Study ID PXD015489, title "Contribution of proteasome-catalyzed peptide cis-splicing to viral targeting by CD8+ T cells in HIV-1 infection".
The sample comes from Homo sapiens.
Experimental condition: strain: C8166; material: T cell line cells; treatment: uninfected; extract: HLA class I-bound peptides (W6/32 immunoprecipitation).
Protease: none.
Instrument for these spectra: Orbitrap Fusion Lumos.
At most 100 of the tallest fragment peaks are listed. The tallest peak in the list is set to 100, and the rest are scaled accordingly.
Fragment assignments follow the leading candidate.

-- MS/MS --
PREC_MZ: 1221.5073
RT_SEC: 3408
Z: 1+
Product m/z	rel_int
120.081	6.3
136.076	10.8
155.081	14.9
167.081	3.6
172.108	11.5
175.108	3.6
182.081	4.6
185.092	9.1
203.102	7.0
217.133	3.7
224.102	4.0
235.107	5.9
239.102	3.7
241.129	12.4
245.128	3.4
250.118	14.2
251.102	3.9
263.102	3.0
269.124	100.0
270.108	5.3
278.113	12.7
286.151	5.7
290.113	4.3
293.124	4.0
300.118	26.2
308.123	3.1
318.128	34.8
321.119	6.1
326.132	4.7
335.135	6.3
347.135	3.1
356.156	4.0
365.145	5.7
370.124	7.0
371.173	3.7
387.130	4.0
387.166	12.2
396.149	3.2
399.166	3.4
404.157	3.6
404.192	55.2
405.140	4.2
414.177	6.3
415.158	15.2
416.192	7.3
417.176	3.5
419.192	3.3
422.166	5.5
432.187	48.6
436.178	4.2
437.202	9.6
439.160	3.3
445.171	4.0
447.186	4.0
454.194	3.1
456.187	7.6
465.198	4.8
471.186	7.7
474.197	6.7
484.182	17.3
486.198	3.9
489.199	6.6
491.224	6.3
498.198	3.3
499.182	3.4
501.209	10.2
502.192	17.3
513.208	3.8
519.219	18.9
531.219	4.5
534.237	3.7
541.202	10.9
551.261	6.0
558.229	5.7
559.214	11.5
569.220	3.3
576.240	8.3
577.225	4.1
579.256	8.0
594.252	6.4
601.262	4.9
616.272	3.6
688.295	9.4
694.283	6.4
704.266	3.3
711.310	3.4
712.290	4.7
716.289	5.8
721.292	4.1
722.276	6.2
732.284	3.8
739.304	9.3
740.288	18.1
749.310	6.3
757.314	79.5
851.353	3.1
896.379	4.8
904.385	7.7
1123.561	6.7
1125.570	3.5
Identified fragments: 269.124 -> int(PGN), 757.314 -> y7, 432.187 -> int(PGNY), 318.128 -> b3, 519.219 -> int(PGNYS), 740.288 -> y7-NH3, 136.076 -> imm(Y), 437.202 -> a4, 739.304 -> y7-H2O, 576.240 -> int(PGNYSG), 471.186 -> y4-H2O, 904.385 -> y8, 416.192 -> int(FPGN), 203.102 -> b2, 489.199 -> y4, 120.081 -> imm(F), 335.135 -> int(GNY), 716.289 -> b7-NH3, 365.145 -> int(NYS), 422.166 -> int(GNYS), 601.262 -> b6-H2O, 465.198 -> b4, 896.379 -> b8, 326.132 -> y3, 182.081 -> y1, 239.102 -> y2, 175.108 -> a2, 417.176 -> int(DFPG), 308.123 -> y3-H2O, 347.135 -> int(NYS-H2O)
Proposed peptide: TTDFPGNYSGY [99%]
Mods: none
Calculated monoisotopic mass: 1220.4986 Da
Precursor error: +1.2 ppm
Explained intensity: 47%
Bond coverage: 7 of 10
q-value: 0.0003
Protein match: DNA-directed RNA polymerases I and III subunit RPAC1 (POLR1C, O15160)
Protein positions: 26-36
Protein's organism: Homo sapiens
Neutral mass: 1220.500 Da